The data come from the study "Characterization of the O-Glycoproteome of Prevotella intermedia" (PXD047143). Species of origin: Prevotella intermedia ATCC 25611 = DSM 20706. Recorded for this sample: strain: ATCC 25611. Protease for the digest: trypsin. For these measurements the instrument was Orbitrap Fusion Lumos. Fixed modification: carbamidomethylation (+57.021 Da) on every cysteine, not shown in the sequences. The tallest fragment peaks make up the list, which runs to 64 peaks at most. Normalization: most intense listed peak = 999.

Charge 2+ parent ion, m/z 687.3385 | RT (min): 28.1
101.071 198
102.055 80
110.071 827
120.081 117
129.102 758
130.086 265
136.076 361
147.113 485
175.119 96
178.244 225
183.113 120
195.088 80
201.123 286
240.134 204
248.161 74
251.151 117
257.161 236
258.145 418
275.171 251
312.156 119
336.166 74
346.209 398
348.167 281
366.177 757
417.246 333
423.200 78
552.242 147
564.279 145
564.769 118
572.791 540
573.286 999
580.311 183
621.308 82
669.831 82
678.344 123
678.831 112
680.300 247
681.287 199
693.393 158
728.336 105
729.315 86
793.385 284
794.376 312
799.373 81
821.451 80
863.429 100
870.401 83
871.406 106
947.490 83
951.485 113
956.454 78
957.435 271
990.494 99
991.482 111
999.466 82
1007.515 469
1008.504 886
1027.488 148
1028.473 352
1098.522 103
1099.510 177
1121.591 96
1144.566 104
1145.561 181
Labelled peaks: 147.113 -> y1; 275.171 -> y2; 346.209 -> y3; 417.246 -> y4; 580.311 -> y5; 693.393 -> y6; 951.485 -> y8; 1008.504 -> y9; 1145.561 -> y10; 573.286 -> y10++; 366.177 -> b3; 423.200 -> b4; 552.242 -> b5; 681.287 -> b6; 794.376 -> b7; 957.435 -> b8; 1028.473 -> b9; 1099.510 -> b10; 129.102 -> y1-H2O; 130.086 -> y1-NH3; 257.161 -> y2-H2O; 258.145 -> y2-NH3; 990.494 -> y9-H2O; 991.482 -> y9-NH3; 564.279 -> y10-H2O++; 564.769 -> y10-NH3++; 621.308 -> y11-NH3++; 348.167 -> b3-H2O; 201.123 -> a2; 678.344 -> p-H2O++; 678.831 -> p-NH3++; 195.088 -> internal-HG; 251.151 -> internal-LH; 101.071 -> Q immonium; 102.055 -> E immonium; 110.071 -> H immonium; 136.076 -> Y immonium
Best hit: DLHGEQ[Deamidated]LYAAQK
Probability correct: 0.98
Formula: C60H92N16O21; Precursor error: +0.1 ppm; Explained intensity: 73%; Measured neutral mass: 1372.662 Da